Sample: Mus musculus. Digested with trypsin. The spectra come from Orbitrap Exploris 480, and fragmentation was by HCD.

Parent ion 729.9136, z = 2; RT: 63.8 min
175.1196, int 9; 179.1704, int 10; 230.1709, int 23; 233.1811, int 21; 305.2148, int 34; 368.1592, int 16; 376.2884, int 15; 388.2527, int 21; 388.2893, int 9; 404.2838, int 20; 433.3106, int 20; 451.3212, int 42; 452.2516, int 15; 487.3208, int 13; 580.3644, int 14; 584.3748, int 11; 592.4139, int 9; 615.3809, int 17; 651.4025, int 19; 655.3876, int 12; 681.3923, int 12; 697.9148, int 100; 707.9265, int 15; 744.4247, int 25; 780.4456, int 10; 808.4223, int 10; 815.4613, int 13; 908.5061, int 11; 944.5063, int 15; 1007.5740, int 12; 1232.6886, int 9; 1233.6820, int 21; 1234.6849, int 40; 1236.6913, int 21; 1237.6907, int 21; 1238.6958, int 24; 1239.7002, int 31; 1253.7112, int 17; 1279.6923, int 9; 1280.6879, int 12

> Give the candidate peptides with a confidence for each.
(tmtpro)-M(ox)VQEAEK(tmtpro)
Probability: 0.99

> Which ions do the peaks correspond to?
whole tag 305.21; y1-H2O 433.31; y1 451.32; b1 452.25; b2-CH4SO 487.32; y2 580.36; b3-CH4SO 615.38; y3 651.40; precursor-CH4SO(2+) 697.91; b4-CH4SO 744.42; y4 780.45; b4 808.42; b5-CH4SO 815.46; y5 908.51; b6-CH4SO 944.51; y6 1007.57